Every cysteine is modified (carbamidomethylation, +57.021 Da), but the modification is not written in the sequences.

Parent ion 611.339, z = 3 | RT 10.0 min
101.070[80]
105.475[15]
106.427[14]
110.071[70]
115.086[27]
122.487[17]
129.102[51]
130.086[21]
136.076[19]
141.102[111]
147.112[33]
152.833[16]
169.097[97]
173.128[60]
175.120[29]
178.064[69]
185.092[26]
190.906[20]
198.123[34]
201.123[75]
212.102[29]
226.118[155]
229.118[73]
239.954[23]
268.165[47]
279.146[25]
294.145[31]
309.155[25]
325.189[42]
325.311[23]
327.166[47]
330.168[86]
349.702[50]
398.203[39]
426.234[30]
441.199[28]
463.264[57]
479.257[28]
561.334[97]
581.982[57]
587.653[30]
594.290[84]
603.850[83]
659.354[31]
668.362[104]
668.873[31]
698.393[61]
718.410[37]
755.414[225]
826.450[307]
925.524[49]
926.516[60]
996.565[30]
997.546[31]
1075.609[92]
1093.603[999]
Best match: APQTVELPAVAGHTLTAR
How sure: 0.99
Monoisotopic mass: 1830.9952 Da
Intensity explained: 79%
Cleavages seen: 11 of 17
Neutral mass: 1830.995 Da
Fragment matches: 101.070 Imm-Q | 110.071 Imm-H | 141.102 a2 | 169.097 b2 | 173.128 internal-TV-CO | 175.120 y1 | 198.123 internal-PQ-CO | 201.123 internal-TV | 226.118 internal-PQ | 229.118 internal-VE | 268.165 internal-PAV | 279.146 b3-H2O | 309.155 internal-PQT-H2O | 327.166 internal-PQT | 330.168 internal-TVE | 349.702 y6++ | 398.203 b4 | 426.234 internal-PQTV | 463.264 y9++ | 479.257 b5-H2O | 561.334 y5 | 603.850 y12++ | 668.362 internal-PQTVEL | 698.393 y6 | 755.414 y7 | 826.450 y8 | 925.524 y9 | 996.565 y10 | 1075.609 y11-H2O | 1093.603 y11

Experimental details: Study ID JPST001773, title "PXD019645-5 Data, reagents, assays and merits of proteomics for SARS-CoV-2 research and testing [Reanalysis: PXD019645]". The enzyme used for digestion was trypsin. Run on Orbitrap Fusion Lumos.